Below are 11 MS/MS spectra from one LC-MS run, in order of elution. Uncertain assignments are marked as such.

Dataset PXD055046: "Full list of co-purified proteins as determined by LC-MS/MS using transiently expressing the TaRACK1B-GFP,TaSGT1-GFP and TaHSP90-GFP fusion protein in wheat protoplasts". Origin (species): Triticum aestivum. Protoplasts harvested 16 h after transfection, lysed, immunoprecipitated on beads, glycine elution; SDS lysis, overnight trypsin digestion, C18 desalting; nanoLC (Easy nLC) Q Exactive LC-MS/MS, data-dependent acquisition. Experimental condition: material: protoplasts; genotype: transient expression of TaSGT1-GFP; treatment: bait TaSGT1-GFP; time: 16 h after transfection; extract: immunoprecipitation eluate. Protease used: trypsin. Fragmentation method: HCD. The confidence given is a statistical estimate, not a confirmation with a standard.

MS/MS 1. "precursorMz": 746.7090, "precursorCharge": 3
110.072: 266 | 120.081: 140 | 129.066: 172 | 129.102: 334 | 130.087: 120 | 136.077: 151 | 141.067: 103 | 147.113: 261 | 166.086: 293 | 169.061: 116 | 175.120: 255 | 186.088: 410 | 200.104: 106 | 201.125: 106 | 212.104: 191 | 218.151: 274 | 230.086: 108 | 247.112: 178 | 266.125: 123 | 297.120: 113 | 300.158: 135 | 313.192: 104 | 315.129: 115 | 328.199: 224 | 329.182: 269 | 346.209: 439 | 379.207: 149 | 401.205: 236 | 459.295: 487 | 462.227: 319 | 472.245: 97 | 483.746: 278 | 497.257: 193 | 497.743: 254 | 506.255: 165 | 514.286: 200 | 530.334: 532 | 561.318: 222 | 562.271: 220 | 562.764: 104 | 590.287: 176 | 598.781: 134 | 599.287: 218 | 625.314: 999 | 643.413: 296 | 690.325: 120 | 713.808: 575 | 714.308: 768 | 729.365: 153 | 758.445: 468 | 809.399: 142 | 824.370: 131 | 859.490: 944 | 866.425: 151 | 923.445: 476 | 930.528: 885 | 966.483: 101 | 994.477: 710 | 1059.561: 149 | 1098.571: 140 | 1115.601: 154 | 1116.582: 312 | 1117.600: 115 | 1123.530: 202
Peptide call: VM(ox)IHQPSGGAQ(deam)GQATDIAIQAK
Assignment confidence: 60%
Alternative assignments: VM(ox)IHQPSGGAQGQ(deam)ATDIAIQAK [35%]
Too few site-determining ions to place the modification firmly.
Peak labels (first sequence): 110.072 -> immonium H; 129.066 -> internal GA; 129.102 -> y1-H2O; 130.087 -> y1-NH3; 147.113 -> y1; 186.088 -> internal GQ; 200.104 -> internal QA; 201.125 -> y2-NH3; 218.151 -> y2; 247.112 -> b2; 266.125 -> internal HQ; 300.158 -> internal DIA; 315.129 -> internal Q(deam)GQ; 328.199 -> y3-H2O; 329.182 -> y3-NH3; 346.209 -> y3; 379.207 -> internal IHQ; 401.205 -> internal ATDI; 459.295 -> y4; 462.227 -> b9^2+; 497.257 -> b4; 497.743 -> b10^2+; 530.334 -> y5; 561.318 -> b5-CH4SO; 562.271 -> b11^2+; 625.314 -> b5; 643.413 -> y6; 690.325 -> b14^2+; 758.445 -> y7; 809.399 -> b7; 859.490 -> y8; 866.425 -> b8; 923.445 -> b9; 930.528 -> y9; 966.483 -> a10; 994.477 -> b10; 1098.571 -> y11-NH3; 1115.601 -> y11; 1123.530 -> b11

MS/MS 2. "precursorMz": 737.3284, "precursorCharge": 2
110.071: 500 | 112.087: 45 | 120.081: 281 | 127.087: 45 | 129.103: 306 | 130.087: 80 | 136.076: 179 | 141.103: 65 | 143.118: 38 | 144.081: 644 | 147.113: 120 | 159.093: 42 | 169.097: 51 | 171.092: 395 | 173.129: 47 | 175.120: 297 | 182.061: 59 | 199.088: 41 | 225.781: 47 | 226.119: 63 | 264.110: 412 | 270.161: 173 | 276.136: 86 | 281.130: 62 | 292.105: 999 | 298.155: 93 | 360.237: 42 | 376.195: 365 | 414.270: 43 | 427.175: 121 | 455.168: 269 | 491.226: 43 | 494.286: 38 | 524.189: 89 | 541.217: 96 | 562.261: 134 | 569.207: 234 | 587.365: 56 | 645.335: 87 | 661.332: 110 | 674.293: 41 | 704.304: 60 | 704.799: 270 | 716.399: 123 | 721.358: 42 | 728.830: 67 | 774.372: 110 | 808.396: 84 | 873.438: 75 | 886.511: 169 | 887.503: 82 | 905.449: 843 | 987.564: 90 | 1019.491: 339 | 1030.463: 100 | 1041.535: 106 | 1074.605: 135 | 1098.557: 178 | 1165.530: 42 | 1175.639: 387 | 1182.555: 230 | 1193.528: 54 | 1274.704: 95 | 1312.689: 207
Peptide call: GD(-h2o)HYNPFVADGGSR
Assignment confidence: 85%
Bond coverage: 9 of 13
Peak labels: 110.071 -> immonium H; 112.087 -> immonium R-NH3; 120.081 -> immonium F; 136.076 -> immonium Y; 175.120 -> y1; 264.110 -> a3; 292.105 -> b3; 376.195 -> y4; 427.175 -> a4; 455.168 -> b4; 491.226 -> y5; 541.217 -> a5; 562.261 -> y6; 569.207 -> b5; 661.332 -> y7; 808.396 -> y8; 905.449 -> y9; 1019.491 -> y10; 1165.530 -> y11-NH3; 1182.555 -> y11

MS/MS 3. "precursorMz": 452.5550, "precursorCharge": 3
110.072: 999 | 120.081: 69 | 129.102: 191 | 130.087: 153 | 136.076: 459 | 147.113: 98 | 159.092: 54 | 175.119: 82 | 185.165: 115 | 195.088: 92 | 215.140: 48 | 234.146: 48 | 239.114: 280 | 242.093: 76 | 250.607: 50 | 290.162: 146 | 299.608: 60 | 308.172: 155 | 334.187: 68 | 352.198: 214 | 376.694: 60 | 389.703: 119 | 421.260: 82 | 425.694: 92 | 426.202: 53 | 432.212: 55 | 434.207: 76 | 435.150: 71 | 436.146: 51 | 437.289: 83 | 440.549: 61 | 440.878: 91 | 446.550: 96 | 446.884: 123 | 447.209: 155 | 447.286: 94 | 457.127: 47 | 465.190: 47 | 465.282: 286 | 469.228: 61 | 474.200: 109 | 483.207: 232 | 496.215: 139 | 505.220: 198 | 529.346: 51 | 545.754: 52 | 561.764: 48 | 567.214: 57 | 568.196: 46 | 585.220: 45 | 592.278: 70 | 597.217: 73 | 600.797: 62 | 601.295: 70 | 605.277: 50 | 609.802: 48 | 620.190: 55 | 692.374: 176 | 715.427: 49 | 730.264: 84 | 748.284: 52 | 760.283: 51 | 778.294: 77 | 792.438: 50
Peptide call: HTLIIYDDLSK, carrying a calcium ion in place of two protons (+37.947 Da) at an undetermined site
Assignment confidence: 90%
Peak labels: 110.072 -> immonium H; 129.102 -> y1-H2O; 130.087 -> y1-NH3; 136.076 -> immonium Y; 147.113 -> y1; 215.140 -> internal TL; 234.146 -> y2; 239.114 -> b2; 242.093 -> y4-NH3^2+; 250.607 -> y4^2+; 299.608 -> y5-NH3^2+; 334.187 -> b3-H2O; 352.198 -> b3; 437.289 -> a4; 446.550 -> prec-H2O^3+; 446.884 -> prec-NH3^3+; 465.282 -> b4; 496.215 -> b8-H2O^2+; 505.220 -> b8^2+; 561.764 -> b9^2+; 597.217 -> y5-H2O; 600.797 -> y10-H2O^2+; 601.295 -> y10-H2O^2+ iso1; 605.277 -> b10^2+; 609.802 -> y10^2+; 760.283 -> y6-H2O; 778.294 -> y6

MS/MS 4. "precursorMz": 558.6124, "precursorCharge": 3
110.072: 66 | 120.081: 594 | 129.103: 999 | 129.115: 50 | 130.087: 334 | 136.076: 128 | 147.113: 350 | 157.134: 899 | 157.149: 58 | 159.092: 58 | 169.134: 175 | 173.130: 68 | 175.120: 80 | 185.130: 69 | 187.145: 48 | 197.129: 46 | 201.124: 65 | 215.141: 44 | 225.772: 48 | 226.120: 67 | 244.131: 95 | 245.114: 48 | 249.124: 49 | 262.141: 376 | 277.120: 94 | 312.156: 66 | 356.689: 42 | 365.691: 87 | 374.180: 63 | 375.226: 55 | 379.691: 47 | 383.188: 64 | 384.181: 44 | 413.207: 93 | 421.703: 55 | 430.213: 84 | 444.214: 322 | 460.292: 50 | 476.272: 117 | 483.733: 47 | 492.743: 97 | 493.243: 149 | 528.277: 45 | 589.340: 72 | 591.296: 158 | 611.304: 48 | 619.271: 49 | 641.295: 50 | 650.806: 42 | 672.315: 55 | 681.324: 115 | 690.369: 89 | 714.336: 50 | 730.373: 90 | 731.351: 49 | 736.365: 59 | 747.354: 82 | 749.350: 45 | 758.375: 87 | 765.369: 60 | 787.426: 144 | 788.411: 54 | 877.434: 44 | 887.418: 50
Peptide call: AIKFEFEPVDTIDK, carrying a sodium ion in place of a proton (+21.982 Da) at an undetermined site
Assignment confidence: 90%
Peak labels: 120.081 -> immonium F; 129.103 -> y1-H2O; 130.087 -> y1-NH3; 147.113 -> y1; 157.134 -> a2; 169.134 -> internal PV-CO; 185.130 -> b2; 187.145 -> internal TI-CO; 197.129 -> internal PV; 215.141 -> internal TI; 244.131 -> y2-H2O; 245.114 -> y2-NH3; 249.124 -> internal FE-CO; 262.141 -> y2; 277.120 -> internal FE; 312.156 -> internal PVD; 375.226 -> y3; 379.691 -> b6^2+; 444.214 -> b7^2+; 460.292 -> b4; 476.272 -> y4; 483.733 -> b8-H2O^2+; 492.743 -> b8^2+; 591.296 -> y5; 611.304 -> b5; 672.315 -> y11-H2O^2+; 681.324 -> y11^2+; 690.369 -> y6; 736.365 -> y12-H2O^2+; 758.375 -> b6; 787.426 -> y7; 887.418 -> b7

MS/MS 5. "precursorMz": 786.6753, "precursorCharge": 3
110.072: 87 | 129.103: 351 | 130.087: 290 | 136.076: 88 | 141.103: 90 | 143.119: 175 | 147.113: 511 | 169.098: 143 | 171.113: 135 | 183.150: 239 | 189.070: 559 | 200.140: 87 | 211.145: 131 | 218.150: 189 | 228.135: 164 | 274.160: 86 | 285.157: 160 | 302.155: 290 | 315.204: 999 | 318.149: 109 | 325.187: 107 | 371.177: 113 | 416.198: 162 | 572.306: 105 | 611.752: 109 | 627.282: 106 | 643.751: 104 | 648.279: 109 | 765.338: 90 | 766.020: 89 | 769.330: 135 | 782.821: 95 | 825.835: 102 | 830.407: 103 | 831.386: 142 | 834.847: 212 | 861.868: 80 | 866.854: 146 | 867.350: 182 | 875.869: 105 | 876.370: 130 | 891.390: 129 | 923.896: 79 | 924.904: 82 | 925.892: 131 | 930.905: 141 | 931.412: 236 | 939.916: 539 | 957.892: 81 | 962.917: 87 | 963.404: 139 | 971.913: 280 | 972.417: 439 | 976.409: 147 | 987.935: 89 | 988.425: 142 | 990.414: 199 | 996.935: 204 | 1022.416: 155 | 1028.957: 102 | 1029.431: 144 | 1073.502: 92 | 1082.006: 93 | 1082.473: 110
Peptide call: MGINPIMM(ox)SAGELESGNAGEPAK plus a potassium ion in place of a proton (+37.956 Da), site not determined
Assignment confidence: 20%
Alternative assignments: MGINPIM(ox)MSAGELESGNAGEPAK with a potassium ion in place of a proton (+37.956 Da) (unlocalised) [15%]
Too few site-determining ions to place the modification firmly.
Peak labels (first sequence): 129.103 -> y1-H2O; 130.087 -> y1-NH3; 147.113 -> y1; 189.070 -> b2; 200.140 -> y2-H2O; 218.150 -> y2; 274.160 -> a3; 285.157 -> internal GIN; 302.155 -> b3; 315.204 -> y3; 325.187 -> internal INP; 416.198 -> b4; 572.306 -> y6; 611.752 -> y12-NH3^2+; 830.407 -> y9; 834.847 -> y17-CH4SO^2+; 866.854 -> y17^2+; 867.350 -> y17^2+ iso1; 939.916 -> y19-CH4SO^2+; 962.917 -> y19-H2O^2+; 963.404 -> y19-NH3^2+; 971.913 -> y19^2+; 972.417 -> y19^2+ iso1

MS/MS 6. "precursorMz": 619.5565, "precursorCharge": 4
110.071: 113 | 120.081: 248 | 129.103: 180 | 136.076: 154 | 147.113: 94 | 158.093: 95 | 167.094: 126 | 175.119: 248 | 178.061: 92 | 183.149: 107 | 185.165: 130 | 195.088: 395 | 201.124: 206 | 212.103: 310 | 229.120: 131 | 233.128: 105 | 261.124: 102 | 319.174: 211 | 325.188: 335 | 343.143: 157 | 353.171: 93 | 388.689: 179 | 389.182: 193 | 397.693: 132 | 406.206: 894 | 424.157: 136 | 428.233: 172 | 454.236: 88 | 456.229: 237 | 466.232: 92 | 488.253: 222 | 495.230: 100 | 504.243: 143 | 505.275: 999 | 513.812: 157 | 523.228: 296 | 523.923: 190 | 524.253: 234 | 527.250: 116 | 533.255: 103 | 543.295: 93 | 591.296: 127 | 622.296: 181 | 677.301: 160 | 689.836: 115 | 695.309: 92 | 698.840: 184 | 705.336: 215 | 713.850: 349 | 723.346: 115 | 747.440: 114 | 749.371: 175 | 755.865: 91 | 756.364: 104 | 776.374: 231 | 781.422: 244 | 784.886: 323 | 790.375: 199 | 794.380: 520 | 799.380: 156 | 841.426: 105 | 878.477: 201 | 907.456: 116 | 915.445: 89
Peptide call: GHNDVVTAIAAPIDNSPYIVSGSR with a sodium ion in place of a proton (+21.982 Da) (unlocalised)
Assignment confidence: 90%
Peak labels: 110.071 -> immonium H; 136.076 -> immonium Y; 158.093 -> y1-NH3; 167.094 -> a2; 175.119 -> y1; 195.088 -> b2; 201.124 -> internal VT; 233.128 -> internal PY-CO; 261.124 -> internal PY; 319.174 -> y3; 353.171 -> b7-H2O^2+; 388.689 -> b8-H2O^2+; 389.182 -> y4-NH3; 397.693 -> b8^2+; 406.206 -> y4; 424.157 -> b4; 454.236 -> b9^2+; 488.253 -> y5-NH3; 495.230 -> a5; 505.275 -> y5; 523.228 -> b5; 622.296 -> b6; 689.836 -> b14-H2O^2+; 698.840 -> b14^2+; 705.336 -> b7-H2O; 713.850 -> y13^2+; 723.346 -> b7; 749.371 -> y14^2+; 755.865 -> b15^2+; 756.364 -> b15^2+ iso1; 776.374 -> b8-H2O; 781.422 -> y7; 784.886 -> y15^2+; 790.375 -> b16-H2O^2+; 794.380 -> b8; 799.380 -> b16^2+; 841.426 -> y16^2+; 878.477 -> y8; 907.456 -> b9

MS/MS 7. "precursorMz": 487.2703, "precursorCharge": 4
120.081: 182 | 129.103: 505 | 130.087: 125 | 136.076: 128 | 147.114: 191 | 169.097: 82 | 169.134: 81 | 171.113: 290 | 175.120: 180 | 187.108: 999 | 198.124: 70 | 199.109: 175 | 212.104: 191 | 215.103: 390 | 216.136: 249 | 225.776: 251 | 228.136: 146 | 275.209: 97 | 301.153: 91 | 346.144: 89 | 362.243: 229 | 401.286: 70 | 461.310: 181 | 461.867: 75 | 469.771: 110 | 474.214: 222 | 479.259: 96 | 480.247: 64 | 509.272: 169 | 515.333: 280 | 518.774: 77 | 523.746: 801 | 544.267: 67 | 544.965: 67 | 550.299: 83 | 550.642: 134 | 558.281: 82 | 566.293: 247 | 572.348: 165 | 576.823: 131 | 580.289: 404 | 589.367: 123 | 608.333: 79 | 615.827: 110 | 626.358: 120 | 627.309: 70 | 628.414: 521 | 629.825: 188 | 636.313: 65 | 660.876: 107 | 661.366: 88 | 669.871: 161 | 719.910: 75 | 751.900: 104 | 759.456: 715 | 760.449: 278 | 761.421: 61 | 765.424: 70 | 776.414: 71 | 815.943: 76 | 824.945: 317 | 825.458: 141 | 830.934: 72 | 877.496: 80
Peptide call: no reliable match

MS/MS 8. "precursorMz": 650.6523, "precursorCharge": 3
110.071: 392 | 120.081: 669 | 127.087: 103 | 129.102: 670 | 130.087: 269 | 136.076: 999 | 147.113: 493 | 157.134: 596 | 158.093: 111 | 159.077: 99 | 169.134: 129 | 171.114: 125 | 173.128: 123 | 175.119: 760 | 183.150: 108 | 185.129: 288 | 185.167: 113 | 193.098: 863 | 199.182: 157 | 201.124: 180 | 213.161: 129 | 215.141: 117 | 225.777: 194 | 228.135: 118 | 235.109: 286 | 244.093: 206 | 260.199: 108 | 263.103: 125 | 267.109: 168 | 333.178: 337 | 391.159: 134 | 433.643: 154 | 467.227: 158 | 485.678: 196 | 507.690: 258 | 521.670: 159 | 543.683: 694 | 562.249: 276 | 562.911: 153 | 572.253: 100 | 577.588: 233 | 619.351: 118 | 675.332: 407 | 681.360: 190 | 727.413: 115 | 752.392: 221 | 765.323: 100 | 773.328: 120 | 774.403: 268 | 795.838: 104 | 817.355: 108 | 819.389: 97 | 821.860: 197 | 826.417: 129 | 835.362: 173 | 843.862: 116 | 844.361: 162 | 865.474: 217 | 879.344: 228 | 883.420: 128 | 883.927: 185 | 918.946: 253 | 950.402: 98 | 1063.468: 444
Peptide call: LADAQNALEDIVLNDGEK with a sodium ion in place of a proton (+21.982 Da); the site is not settled
Assignment confidence: 90%
Peak labels: 129.102 -> y1-H2O; 130.087 -> y1-NH3; 147.113 -> y1; 157.134 -> a2; 185.129 -> b2; 333.178 -> y3; 562.249 -> y5; 675.332 -> y6; 774.403 -> y7; 883.420 -> y16^2+; 883.927 -> y16^2+ iso1; 918.946 -> y17^2+; 1063.468 -> b10

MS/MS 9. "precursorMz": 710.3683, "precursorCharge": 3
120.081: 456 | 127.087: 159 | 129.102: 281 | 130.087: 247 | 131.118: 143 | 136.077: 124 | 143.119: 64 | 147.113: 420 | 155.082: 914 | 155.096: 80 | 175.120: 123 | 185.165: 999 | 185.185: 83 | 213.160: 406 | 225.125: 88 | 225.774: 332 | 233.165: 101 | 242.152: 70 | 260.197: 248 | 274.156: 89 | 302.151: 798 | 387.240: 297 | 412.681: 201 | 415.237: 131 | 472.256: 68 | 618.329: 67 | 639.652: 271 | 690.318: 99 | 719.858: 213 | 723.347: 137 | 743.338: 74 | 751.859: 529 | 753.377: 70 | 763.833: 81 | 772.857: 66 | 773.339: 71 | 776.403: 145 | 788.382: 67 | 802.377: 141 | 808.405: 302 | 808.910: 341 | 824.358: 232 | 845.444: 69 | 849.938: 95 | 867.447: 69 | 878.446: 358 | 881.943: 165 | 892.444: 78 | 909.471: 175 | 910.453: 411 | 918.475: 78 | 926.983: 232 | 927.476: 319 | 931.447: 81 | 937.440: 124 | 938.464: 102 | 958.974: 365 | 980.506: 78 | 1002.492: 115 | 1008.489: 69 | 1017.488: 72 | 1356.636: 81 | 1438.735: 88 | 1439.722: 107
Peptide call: VLPGFLGGSADLASSNM(ox)TLLK + a sodium ion in place of a proton (+21.982 Da) (site open)
Assignment confidence: 85%
Peak labels: 120.081 -> immonium F; 129.102 -> y1-H2O; 130.087 -> y1-NH3; 147.113 -> y1; 185.165 -> a2; 213.160 -> b2; 260.197 -> y2; 302.151 -> internal PGF; 415.237 -> internal LPGF; 472.256 -> internal PGFLG; 639.652 -> y19^3+; 719.858 -> y15-CH4SO^2+; 723.347 -> y14^2+; 743.338 -> y15-NH3^2+; 751.859 -> y15^2+; 776.403 -> y16-CH4SO^2+; 808.405 -> y16^2+; 808.910 -> y16^2+ iso1; 849.938 -> y17-CH4SO^2+; 878.446 -> y18-CH4SO^2+; 881.943 -> y17^2+; 892.444 -> y8-NH3; 909.471 -> y8; 910.453 -> y18^2+; 958.974 -> y19^2+; 980.506 -> y9

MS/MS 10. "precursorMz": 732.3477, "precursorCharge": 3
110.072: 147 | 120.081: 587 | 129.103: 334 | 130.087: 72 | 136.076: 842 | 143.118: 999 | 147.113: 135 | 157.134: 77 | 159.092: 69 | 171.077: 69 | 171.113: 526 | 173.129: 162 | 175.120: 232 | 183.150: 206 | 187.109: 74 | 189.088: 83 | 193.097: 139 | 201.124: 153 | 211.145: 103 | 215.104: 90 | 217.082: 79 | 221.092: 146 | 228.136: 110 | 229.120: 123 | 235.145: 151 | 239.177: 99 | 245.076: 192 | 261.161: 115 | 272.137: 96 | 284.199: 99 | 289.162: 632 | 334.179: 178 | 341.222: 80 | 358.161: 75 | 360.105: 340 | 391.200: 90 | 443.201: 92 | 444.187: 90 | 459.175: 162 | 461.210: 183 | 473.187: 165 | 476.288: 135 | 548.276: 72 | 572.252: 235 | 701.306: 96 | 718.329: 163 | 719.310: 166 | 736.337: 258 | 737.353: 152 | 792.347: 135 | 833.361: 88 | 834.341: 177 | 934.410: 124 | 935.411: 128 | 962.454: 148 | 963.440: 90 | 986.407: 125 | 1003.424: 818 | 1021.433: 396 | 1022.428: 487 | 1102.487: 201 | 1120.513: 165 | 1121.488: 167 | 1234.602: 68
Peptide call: GILGYVDEDLVSTD(-h2o)FQGDNR
Assignment confidence: 65%
Alternative assignments: GILGYVDEDLVST(-h2o)DFQGDNR [15%]
Too few site-determining ions to place the modification firmly.
Peak labels (first sequence): 120.081 -> immonium F; 136.076 -> immonium Y; 143.118 -> a2; 171.077 -> internal ST-H2O; 171.113 -> b2; 175.120 -> y1; 187.109 -> internal VS; 189.088 -> internal ST; 193.097 -> internal GY-CO; 201.124 -> internal DL-CO; 215.104 -> internal VD; 217.082 -> internal DE-CO; 221.092 -> internal GY; 229.120 -> internal DL; 245.076 -> internal DE; 272.137 -> y2-NH3; 284.199 -> b3; 289.162 -> y2; 334.179 -> internal LGY; 341.222 -> b4; 358.161 -> internal EDL; 360.105 -> internal DED; 443.201 -> y4-H2O; 444.187 -> y4-NH3; 459.175 -> internal VDED; 461.210 -> y4; 473.187 -> internal DEDL; 572.252 -> y5-NH3; 718.329 -> y6-H2O; 719.310 -> y6-NH3; 736.337 -> y6; 833.361 -> y7; 934.410 -> y8; 935.411 -> y8 iso1; 962.454 -> b9; 1003.424 -> y9-H2O; 1021.433 -> y9; 1022.428 -> y9 iso1; 1102.487 -> y10-H2O; 1120.513 -> y10

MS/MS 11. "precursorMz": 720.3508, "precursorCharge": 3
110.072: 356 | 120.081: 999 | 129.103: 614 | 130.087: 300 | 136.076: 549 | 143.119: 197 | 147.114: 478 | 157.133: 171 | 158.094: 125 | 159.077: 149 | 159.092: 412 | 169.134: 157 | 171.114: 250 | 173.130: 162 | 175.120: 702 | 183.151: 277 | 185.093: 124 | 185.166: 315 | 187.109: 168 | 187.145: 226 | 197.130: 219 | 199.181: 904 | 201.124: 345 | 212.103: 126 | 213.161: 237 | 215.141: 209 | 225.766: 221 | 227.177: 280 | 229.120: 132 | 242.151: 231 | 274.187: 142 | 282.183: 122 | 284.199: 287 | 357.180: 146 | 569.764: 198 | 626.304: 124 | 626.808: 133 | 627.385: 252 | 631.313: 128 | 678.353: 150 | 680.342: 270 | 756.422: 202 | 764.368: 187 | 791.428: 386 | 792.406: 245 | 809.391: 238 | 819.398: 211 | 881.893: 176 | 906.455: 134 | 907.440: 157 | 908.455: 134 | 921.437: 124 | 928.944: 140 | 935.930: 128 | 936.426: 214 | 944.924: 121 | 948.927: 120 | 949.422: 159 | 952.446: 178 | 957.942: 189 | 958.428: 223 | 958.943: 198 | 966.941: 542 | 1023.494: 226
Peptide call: IIGLGEIMSGELVEFAEGTR + a calcium ion in place of two protons (+37.947 Da) (site open)
Assignment confidence: 40%
Peak labels: 120.081 -> immonium F; 158.094 -> y1-NH3; 175.120 -> y1; 199.181 -> a2; 227.177 -> b2; 284.199 -> b3; 680.342 -> y6; 809.391 -> y7; 881.893 -> y16^2+; 908.455 -> y8; 952.446 -> b9; 957.942 -> y18-H2O^2+; 958.428 -> y18-NH3^2+; 966.941 -> y18^2+; 1023.494 -> y19^2+